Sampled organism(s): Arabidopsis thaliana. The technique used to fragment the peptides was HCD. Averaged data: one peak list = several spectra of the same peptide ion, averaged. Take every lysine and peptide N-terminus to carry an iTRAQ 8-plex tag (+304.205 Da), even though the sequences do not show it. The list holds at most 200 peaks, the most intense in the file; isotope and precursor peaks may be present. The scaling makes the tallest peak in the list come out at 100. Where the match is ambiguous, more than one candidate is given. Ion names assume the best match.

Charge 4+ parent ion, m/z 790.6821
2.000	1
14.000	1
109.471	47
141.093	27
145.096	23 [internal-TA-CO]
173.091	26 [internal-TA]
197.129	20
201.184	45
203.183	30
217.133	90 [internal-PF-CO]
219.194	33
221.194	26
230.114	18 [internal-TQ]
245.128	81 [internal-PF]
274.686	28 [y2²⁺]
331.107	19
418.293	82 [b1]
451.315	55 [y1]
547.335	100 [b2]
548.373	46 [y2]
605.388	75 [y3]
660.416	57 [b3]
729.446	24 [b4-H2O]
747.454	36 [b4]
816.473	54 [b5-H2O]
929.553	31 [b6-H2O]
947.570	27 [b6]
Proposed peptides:
1) IELSSLTQTNM(+15.99)SLPFITATADGPK - 90%
Chemical formula: C125[13C]14H231N33[15N]2O45S
Intensity explained: 78%
Order taken from the database: S5-L6, T7-D21